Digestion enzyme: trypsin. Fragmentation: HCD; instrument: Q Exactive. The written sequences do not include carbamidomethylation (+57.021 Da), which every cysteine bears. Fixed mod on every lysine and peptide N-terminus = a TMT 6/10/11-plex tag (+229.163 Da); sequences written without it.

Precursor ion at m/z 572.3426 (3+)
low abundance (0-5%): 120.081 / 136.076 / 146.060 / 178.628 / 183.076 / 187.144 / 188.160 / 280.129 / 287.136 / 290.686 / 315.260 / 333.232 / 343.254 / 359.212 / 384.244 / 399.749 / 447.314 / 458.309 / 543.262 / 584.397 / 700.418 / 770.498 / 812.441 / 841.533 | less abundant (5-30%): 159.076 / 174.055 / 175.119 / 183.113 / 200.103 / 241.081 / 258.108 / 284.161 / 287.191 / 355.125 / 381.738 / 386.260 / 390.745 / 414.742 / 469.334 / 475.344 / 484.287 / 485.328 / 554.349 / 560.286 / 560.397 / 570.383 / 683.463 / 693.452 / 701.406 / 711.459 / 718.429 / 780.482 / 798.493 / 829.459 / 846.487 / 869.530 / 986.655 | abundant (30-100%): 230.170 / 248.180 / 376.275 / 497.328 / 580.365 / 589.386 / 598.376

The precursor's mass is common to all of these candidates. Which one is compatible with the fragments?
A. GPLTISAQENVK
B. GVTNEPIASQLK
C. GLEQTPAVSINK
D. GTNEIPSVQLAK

Candidate A, GPLTISAQENVK. Tally of matched b and y ions: 12 for A, 3 for B, 2 for C and 4 for D.

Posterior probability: 99%
Fragment ions:
159.076  internal SA
200.103  internal AQ
230.170  intact tag
258.108  internal QE
287.136  internal SAQ
287.191  b_1
376.275  y_1
384.244  b_2
414.742  y_5-H2O^2
469.334  a_3
475.344  y_2
497.328  b_3
570.383  a_4
580.365  b_4-H2O
589.386  y_3
598.376  b_4
683.463  a_5
693.452  b_5-H2O
700.418  y_4-H2O
701.406  y_4-NH3
711.459  b_5
718.429  y_4
770.498  a_6
780.482  b_6-H2O
798.493  b_6
829.459  y_5-NH3
841.533  a_7
846.487  y_5
869.530  b_7